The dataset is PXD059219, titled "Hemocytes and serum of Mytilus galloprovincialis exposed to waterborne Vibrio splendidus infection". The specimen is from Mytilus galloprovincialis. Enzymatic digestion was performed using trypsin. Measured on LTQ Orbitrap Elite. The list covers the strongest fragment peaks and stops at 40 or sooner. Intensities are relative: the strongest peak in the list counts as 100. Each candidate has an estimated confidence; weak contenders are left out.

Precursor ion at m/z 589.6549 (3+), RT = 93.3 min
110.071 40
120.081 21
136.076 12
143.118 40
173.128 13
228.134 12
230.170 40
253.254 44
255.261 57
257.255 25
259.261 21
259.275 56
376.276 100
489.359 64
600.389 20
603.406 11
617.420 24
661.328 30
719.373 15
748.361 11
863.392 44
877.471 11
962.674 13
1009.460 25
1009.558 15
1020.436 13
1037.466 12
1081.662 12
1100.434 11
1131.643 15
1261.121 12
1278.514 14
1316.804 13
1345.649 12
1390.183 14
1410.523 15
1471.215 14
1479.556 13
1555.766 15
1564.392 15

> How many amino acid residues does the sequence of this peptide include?
The peptide has 13 residues.

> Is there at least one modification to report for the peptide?
Yes. Present: a TMT 6/10/11-plex tag on K13.

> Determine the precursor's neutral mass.
Evaluating 3 × (m/z − 1.00728) gives 1765.943 Da.

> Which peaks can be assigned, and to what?
376.276 [y1], 489.359 [y2], 617.420 [y3], 661.328 [b5], 748.361 [b6], 863.392 [b7], 1037.466 [b9], 600.389 [y3-NH3], 1020.436 [b9-NH3], 1009.460 [a9], 120.081 [immonium F], 230.170 [whole tag]

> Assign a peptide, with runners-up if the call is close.
1. RIFEDSDSSLQIK[+229.1629] (99%)

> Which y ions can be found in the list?
y1, y2 and y3.

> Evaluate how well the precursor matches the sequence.
Against the calculated m/z of 589.6544, the error is +0.9 ppm.

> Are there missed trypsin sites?
1 skipped, after R1.